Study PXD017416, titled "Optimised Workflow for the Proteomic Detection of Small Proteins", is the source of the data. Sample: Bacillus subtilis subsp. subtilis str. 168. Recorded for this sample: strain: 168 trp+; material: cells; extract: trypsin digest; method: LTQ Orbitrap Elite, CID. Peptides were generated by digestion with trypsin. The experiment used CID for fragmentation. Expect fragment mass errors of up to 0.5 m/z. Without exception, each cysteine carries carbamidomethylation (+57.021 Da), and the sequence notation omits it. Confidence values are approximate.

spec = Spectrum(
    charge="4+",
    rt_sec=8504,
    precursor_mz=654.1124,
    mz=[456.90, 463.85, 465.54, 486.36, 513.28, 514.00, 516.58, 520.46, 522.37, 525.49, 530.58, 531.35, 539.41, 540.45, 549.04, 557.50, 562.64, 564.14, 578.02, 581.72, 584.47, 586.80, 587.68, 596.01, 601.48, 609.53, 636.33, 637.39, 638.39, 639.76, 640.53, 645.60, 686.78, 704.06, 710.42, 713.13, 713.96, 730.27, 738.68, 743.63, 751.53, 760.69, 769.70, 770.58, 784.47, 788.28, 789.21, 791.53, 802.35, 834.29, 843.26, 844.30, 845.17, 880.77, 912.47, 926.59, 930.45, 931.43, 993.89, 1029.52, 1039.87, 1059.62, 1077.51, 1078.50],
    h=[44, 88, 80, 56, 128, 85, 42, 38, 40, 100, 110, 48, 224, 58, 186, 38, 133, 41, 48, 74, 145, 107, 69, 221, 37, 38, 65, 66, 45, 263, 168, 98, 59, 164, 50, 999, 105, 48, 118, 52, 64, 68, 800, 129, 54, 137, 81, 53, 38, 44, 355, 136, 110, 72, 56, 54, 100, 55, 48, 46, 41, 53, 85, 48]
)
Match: IELGEIEAALVQHPQLEDAAVIVR
P(correct): 0.90
Calculated mass: 2612.4174 Da; Precursor mass error: +1.2 ppm; Backbone bonds with an ion: 5 of 23; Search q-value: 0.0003; Protein match: Dimodular nonribosomal peptide synthase (dhbF, P45745); Location: 1939-1962
Explained peaks: {"486.36": "y4", "738.68": "y13(2+)", "788.28": "y14(2+)", "784.47": "b7", "926.59": "b9", "539.41": "y5-H2O", "637.39": "b6-H2O"}